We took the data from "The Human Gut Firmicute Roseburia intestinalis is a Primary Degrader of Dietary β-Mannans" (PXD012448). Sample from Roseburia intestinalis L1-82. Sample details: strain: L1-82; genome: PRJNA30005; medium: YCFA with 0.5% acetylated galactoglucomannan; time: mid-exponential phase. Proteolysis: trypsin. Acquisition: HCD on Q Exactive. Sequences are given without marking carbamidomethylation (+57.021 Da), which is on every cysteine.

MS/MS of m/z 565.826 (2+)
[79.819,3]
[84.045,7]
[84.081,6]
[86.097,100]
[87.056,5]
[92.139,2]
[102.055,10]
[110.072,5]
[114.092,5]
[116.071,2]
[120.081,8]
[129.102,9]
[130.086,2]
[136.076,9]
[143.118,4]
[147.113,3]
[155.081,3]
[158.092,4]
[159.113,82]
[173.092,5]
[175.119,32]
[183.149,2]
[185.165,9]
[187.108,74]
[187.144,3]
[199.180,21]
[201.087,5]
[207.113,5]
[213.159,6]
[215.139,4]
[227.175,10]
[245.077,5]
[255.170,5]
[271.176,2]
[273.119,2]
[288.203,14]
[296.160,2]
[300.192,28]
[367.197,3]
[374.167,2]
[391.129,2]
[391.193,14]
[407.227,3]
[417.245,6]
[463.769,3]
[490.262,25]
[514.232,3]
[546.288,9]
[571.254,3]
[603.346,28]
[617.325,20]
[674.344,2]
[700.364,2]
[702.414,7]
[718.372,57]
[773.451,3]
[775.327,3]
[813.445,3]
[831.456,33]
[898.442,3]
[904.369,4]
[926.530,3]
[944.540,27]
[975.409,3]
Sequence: SVLLTAEELR
Confidence in the match: confident
Theoretical neutral mass: 1129.6343 Da; From protein: Fructose-1,6-bisphosphate aldolase, class II (fba, C7G5D8); Location: 32-41; Taxon: Roseburia intestinalis; Precursor neutral mass: 1129.637 Da; Order taken from the database: S1-V2
Fragment ions:
[79.819,3] = none
[84.045,7] = immonium E-H2O
[84.081,6] = none
[86.097,100] = immonium L/I
[87.056,5] = none
[92.139,2] = none
[102.055,10] = immonium E
[110.072,5] = none
[114.092,5] = none
[116.071,2] = none
[120.081,8] = none
[129.102,9] = none
[130.086,2] = none
[136.076,9] = none
[143.118,4] = none
[147.113,3] = none
[155.081,3] = TA-H2O internal
[158.092,4] = y1-NH3+
[159.113,82] = a2+
[173.092,5] = TA internal
[175.119,32] = y1+
[183.149,2] = none
[185.165,9] = VL-CO internal
[187.108,74] = b2+
[187.144,3] = LT-CO internal
[199.180,21] = LL-CO internal
[201.087,5] = AE internal
[207.113,5] = none
[213.159,6] = VL internal
[215.139,4] = LT internal
[227.175,10] = LL internal
[245.077,5] = none
[255.170,5] = none
[271.176,2] = y2-NH3+
[273.119,2] = none
[288.203,14] = y2+
[296.160,2] = none
[300.192,28] = b3+
[367.197,3] = none
[374.167,2] = none
[391.129,2] = none
[391.193,14] = none
[407.227,3] = y7-H2O++
[417.245,6] = y3+
[463.769,3] = y8-H2O++
[490.262,25] = none
[514.232,3] = none
[546.288,9] = y4+
[571.254,3] = none
[603.346,28] = none
[617.325,20] = y5+
[674.344,2] = none
[700.364,2] = y6-H2O+
[702.414,7] = none
[718.372,57] = y6+
[773.451,3] = none
[775.327,3] = none
[813.445,3] = y7-H2O+
[831.456,33] = y7+
[898.442,3] = none
[904.369,4] = none
[926.530,3] = y8-H2O+
[944.540,27] = y8+
[975.409,3] = none